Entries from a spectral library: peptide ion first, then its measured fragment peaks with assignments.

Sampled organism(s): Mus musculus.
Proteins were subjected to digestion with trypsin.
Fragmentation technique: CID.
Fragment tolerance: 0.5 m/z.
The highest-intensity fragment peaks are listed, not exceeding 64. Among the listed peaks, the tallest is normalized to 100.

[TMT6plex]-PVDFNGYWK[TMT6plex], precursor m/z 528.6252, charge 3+
159.0|3 (Imm-W)
165.0|2
182.1|5
253.1|11
254.1|2
273.3|9
281.6|22 (y2++)
363.2|8 (y3++)
375.5|5
376.2|42 (y1+)
377.2|4 (y1+ 13C)
391.6|5 (y4++)
400.0|2
402.3|22
430.1|9 (b6++)
431.3|2
437.9|63
443.1|2
448.8|2
457.2|3
463.0|2
464.3|4
479.4|14
484.0|4
489.1|13
493.1|9
496.4|5
497.7|19
500.3|4
501.1|2
502.9|13
504.1|4
505.7|3
507.1|2
509.7|2
510.7|4
511.7|100 (b7++)
512.9|3
513.8|4
514.6|2
516.9|11
519.6|22
522.5|99
523.5|4
541.1|2
561.1|2
562.1|74 (y2+)
563.1|11 (y2+ 13C)
590.6|4
596.2|15
604.8|46 (b8++)
656.2|2
688.3|2
725.1|2
802.2|4 (b5+)
803.2|16
804.3|10
859.2|19 (b6+)
860.3|4 (b6+ 13C)
874.2|10
875.2|6
1005.3|3
1022.3|16 (b7+)
1023.2|4 (b7+ 13C)
Certainty: 0.99

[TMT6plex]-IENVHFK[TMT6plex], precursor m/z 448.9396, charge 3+
230.2|5
300.1|3
310.2|3
329.7|3
330.7|57 (y3++)
343.4|6
344.3|6
359.1|2
376.2|37 (y1+)
377.3|6 (y1+ 13C)
380.1|5
389.6|5
397.8|31
400.2|3
406.0|3
410.9|2
411.8|76 (b5++)
414.0|7
421.3|3
422.6|7
424.2|2
425.0|5
427.7|34
429.6|5
430.8|15
433.0|17
435.8|3
437.1|12 (y5++)
437.8|3
439.9|15
442.9|38 (prec-H2O+++)
466.6|2
467.4|4
471.1|3
472.2|8 (b2+)
473.1|5
485.2|12 (b6++)
487.4|2
494.3|6
505.2|3
522.1|3
523.2|100 (y2+)
524.2|18 (y2+ 13C)
545.2|6
546.3|6
553.5|4
558.1|3
585.2|2
586.1|21 (b3+)
587.2|6 (b3+ 13C)
594.2|11
595.1|5
595.9|6
597.1|4
608.4|5
619.2|7
644.0|5
657.2|6
658.2|3
660.2|11 (y3+)
661.1|3 (y3+ 13C)
685.1|64 (b4+)
686.2|17 (b4+ 13C)
687.0|2
Certainty: 0.99

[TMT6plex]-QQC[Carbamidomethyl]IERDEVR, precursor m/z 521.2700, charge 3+
175.1|4 (y1+)
257.2|2
274.2|32 (y2+)
275.2|2
278.4|1
281.1|3
282.1|2
283.1|3
337.9|5 (y5++)
358.2|1
385.2|1
403.2|6 (y3+)
458.8|1
468.7|3
486.2|6 (b2+)
490.8|4
494.8|2
495.6|1
500.0|2
501.1|2
503.1|2
504.0|1
505.1|7
506.1|1
507.2|1
512.4|4
515.5|7 (prec-H2O+++)
531.8|2
580.3|23 (b7++)
602.9|1
630.8|16
636.2|1
644.1|3
644.9|100 (b8++)
646.2|4 (b3+)
647.0|1 (b3+ 13C)
657.2|1
666.8|1
680.2|2
693.7|1
694.5|13 (b9++)
702.5|7
703.7|14
759.2|1
786.2|4
888.3|2 (b5+)
Certainty: 0.99